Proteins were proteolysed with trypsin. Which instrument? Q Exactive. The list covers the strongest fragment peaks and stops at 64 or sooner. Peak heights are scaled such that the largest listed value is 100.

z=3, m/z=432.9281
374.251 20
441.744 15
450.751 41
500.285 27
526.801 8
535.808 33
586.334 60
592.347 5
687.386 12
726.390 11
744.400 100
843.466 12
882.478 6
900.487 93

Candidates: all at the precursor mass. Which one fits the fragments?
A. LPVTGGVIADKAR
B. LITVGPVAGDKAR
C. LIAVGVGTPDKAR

Candidate C, LIAVGVGTPDKAR.

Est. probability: 99%
Peaks accounted for: 374.251 -> y3 | 586.334 -> y5 | 687.386 -> y6 | 744.400 -> y7 | 843.466 -> y8 | 900.487 -> y9 | 450.751 -> y9++ | 500.285 -> y10++ | 535.808 -> y11++ | 592.347 -> y12++ | 726.390 -> y7-H2O | 882.478 -> y9-H2O | 441.744 -> y9-H2O++ | 526.801 -> y11-H2O++